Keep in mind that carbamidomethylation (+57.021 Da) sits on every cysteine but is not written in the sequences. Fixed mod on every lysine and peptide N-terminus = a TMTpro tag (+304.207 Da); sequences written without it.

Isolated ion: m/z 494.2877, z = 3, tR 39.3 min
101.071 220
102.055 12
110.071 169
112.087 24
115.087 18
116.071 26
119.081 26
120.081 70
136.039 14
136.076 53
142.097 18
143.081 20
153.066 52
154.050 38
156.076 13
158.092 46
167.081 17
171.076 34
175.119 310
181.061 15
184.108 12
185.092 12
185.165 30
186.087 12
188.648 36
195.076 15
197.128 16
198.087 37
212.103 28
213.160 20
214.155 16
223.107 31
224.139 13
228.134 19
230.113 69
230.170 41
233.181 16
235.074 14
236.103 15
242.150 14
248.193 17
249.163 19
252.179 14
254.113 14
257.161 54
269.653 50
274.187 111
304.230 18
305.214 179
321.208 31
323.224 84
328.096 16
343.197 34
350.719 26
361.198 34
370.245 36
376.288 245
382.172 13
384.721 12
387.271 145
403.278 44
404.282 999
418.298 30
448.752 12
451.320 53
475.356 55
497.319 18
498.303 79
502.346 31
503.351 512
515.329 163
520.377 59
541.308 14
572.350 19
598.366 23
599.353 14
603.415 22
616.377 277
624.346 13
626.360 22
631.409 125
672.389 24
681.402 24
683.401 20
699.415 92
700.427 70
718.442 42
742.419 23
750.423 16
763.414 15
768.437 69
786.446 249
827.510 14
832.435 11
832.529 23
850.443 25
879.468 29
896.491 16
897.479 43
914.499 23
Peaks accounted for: {"101.071": "imm Q", "112.087": "imm R-NH3", "158.092": "y1-NH3", "175.119": "y1", "185.165": "internal LV-CO", "212.103": "internal TQ-H2O", "213.160": "internal LV", "214.155": "internal QL-CO", "228.134": "internal VQ", "230.113": "internal TQ", "235.074": "internal SM[Oxidation]", "242.150": "internal QL", "257.161": "y2-NH3", "274.187": "y2", "305.214": "tag ion", "343.197": "internal TQL", "370.245": "y3-NH3", "376.288": "a1", "387.271": "y3", "404.282": "b1", "475.356": "a2", "497.319": "y4-H2O", "498.303": "y4-NH3", "503.351": "b2", "515.329": "y4", "598.366": "y5-H2O", "599.353": "y5-NH3", "603.415": "a3", "616.377": "y5", "631.409": "b3", "699.415": "y6-CH4SO", "700.427": "b4-H2O", "718.442": "b4", "763.414": "y6", "786.446": "y7-CH4SO", "832.435": "y7-H2O", "850.443": "y7", "914.499": "y8-CH4SO"}
Possible peptides:
- VVQSM[Oxidation]TQLVR 0.99
PTMs: oxidation on M5
Error: +0.6 ppm
Intensity explained: 71%
Order not fixed by the main ion series: none

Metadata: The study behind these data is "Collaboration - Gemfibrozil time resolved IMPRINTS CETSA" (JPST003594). Origin (species): Homo sapiens. The sample: strain: PC3; fraction: 18. Digest: trypsin. How were the spectra acquired? On Q Exactive, using HCD.